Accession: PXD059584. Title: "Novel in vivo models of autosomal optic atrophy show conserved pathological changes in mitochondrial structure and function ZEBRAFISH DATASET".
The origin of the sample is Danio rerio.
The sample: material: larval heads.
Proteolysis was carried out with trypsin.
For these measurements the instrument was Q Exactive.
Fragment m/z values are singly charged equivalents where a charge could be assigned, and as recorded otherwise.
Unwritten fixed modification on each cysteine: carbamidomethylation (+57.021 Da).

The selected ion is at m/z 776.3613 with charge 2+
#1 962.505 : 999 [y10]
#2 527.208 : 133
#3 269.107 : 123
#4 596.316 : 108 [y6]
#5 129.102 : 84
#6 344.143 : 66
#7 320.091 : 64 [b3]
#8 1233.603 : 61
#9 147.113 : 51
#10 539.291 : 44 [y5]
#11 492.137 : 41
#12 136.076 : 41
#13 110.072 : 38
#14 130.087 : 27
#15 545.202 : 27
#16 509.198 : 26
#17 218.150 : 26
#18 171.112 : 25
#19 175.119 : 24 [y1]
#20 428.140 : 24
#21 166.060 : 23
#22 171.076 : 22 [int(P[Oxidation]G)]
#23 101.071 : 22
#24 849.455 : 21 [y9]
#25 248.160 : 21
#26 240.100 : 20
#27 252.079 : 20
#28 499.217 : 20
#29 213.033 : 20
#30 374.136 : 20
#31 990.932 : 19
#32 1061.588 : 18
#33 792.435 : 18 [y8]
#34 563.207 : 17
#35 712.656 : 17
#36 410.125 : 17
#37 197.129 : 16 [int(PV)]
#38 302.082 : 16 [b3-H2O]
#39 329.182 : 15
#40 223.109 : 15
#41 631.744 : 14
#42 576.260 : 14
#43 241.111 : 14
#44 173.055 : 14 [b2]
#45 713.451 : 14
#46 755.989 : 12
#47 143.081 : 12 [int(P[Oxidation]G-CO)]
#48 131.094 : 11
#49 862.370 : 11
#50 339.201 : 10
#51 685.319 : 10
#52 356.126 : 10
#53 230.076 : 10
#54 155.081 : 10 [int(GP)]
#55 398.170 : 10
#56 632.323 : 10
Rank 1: DGM[Oxidation]NGVP[Oxidation]GPVGPP[Oxidation]GPR
Confidence: fair
Lower-ranked matches: nothing close
Precursor neutral mass: 1550.708 Da